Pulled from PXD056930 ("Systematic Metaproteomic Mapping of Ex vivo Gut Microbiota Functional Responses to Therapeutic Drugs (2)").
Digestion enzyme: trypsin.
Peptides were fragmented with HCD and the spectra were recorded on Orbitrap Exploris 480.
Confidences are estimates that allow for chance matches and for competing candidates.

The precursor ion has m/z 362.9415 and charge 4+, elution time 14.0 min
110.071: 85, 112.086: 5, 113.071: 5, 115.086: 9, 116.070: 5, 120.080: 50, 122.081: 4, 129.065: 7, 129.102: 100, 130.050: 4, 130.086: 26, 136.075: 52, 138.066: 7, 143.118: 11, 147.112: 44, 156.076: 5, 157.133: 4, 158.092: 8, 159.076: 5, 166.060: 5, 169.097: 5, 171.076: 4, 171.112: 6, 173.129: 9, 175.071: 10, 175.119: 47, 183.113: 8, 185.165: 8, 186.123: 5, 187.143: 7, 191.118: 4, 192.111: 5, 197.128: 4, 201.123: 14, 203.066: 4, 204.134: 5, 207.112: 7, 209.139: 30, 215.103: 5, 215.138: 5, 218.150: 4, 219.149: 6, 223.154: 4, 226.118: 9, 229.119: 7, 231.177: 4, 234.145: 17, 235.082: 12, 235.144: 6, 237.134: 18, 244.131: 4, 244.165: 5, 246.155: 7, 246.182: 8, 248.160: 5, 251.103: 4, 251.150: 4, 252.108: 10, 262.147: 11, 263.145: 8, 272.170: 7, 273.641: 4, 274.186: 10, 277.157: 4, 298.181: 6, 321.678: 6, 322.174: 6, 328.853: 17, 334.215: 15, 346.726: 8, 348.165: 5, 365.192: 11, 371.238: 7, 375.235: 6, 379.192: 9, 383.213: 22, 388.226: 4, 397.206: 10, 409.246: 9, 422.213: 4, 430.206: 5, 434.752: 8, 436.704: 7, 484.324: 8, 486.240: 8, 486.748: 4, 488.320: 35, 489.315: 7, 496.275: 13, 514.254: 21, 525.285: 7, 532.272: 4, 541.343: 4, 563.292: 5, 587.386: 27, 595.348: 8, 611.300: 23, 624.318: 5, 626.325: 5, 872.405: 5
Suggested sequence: LNHLVDDKMHAR (confidence 99%)
Calculated monoisotopic mass: 1447.7354 Da; Error: +1.0 ppm; Precursor neutral mass: 1447.737 Da
Marked peaks: 110.071 -> imm(H); 112.086 -> imm(R-NH3); 158.092 -> y1-NH3; 175.119 -> y1; 192.111 -> y3++; 246.155 -> y2; 321.678 -> y5++; 348.165 -> b3-NH3; 365.192 -> b3; 379.192 -> y6++; 383.213 -> y3; 436.704 -> y7++; 486.240 -> y8++; 514.254 -> y4; 611.300 -> y10++; 872.405 -> y7